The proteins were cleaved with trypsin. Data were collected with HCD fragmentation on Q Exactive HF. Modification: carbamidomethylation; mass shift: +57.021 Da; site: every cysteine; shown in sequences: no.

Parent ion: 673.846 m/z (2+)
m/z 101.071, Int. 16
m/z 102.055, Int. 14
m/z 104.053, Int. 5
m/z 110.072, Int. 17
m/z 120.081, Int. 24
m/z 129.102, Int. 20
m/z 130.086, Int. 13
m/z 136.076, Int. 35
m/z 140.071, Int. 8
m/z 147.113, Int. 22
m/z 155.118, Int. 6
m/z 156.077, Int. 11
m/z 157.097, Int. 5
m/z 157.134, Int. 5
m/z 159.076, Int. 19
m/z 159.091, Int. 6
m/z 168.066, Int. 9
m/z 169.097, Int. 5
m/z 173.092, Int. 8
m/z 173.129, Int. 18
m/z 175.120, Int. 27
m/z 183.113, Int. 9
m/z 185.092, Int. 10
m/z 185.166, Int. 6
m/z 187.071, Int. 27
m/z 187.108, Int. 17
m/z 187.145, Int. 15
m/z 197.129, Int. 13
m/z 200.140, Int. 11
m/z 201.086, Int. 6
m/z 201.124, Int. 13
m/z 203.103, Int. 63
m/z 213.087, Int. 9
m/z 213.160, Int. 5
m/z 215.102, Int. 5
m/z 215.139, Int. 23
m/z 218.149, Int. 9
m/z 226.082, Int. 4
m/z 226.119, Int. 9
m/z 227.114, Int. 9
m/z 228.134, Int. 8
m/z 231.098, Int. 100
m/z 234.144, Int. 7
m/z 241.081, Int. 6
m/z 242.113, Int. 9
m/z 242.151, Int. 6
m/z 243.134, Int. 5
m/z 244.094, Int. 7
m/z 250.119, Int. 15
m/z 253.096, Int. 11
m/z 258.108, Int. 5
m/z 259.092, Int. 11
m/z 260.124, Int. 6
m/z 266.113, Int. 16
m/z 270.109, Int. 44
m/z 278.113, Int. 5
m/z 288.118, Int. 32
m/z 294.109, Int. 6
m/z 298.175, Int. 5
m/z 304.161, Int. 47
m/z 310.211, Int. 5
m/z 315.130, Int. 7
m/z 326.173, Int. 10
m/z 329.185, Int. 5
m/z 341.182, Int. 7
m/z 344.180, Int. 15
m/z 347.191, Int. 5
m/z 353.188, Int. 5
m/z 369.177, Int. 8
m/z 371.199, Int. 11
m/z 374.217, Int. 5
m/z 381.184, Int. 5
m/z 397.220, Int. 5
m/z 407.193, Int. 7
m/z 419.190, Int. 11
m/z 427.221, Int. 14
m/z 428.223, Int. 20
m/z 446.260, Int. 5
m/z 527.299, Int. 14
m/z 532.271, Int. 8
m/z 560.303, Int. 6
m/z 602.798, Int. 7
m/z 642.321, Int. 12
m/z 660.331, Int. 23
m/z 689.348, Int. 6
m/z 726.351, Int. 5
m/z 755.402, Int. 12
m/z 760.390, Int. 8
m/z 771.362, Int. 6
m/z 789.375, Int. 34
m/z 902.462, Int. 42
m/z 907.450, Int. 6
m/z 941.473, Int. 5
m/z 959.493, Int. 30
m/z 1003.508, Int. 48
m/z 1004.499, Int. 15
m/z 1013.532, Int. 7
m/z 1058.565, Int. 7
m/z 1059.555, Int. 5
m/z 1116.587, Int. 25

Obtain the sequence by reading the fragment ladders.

The 2+ precursor ion, m/z 673.846, has neutral mass 1345.677 Da.

From a start of water plus a proton (19.018), the y ions read from the C-terminal end:
y1 175.120: +156.102 = R
y2 304.161: +129.041 = E
y3 419.190: +115.029 = D
y4 532.271: +113.081 = L/I
y5 660.331: +128.060 = Q
y6 789.375: +129.044 = E
y7 902.462: +113.087 = L/I
y8 1003.508: +101.046 = T
y9 1116.587: +113.079 = L/I
Subtracting the last y ion from MH+: 230.10 = a gap consistent with E + T, or M + V

b fragments, read from the N-terminus, starting with one proton (1.007):
b2 231.098: +230.091 = a gap consistent with E + T, or M + V
b3 344.180: +113.082 = L/I

These singly charged ions give only part of the sequence: (230.091 Da)LTLEQLDER. I and L are not distinguished.

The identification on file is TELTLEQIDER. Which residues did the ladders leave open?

TE weighs 230.090, for the gap of 230.091.
Its calculated mass is 1345.673 Da, and the precursor gives 1345.677.

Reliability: almost certain, 99%
Ions assigned:
101.071: Q immonium
102.055: E immonium
175.120: y1
203.103: a2
213.087: b2-18
231.098: b2
304.161: y2
326.173: b3-18
344.180: b3
419.190: y3
427.221: b4-18
532.271: y4
642.321: y5-18
660.331: y5
771.362: y6-18
789.375: y6
902.462: y7
1003.508: y8
1116.587: y9
Probably mixed in: DATVGFLDVGHSK, 2+, precursor 673.34. Ions: y1 147.113, b2 187.071, y2 234.144, b3 288.118, y4 428.223, y7 755.402, y9 959.493, y10 1058.565